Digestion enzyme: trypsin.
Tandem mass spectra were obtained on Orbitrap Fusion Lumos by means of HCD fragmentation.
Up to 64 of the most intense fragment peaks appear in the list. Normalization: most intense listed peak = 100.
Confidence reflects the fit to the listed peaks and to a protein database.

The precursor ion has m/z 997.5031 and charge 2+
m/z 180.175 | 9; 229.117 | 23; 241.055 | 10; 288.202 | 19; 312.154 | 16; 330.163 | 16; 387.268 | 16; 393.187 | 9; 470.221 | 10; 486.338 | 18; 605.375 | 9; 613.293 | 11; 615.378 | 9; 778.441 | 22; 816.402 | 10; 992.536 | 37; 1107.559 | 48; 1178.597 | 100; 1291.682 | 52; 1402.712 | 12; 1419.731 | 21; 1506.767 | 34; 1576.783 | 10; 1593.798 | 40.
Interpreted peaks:
229.12,b2
288.20,y2
312.15,b3-H2O
330.16,b3
387.27,y3
470.22,b5-H2O
486.34,y4
615.38,y5
778.44,y6
816.40,b8
992.54,y8
1107.56,y9
1178.60,y10
1291.68,y11
1402.71,y12-NH3
1419.73,y12
1506.77,y13
1576.78,y14-NH3
1593.80,y14
Possible sequences: {"LDTASSQLADDVYEVVLR": "99%"}
Precursor mass error: -4.4 ppm; Precursor neutral mass: 1992.992 Da; Peptide ends: one end was not made by the enzyme; Residues the ladder does not order: L1-D2, D11-V12, L17-R18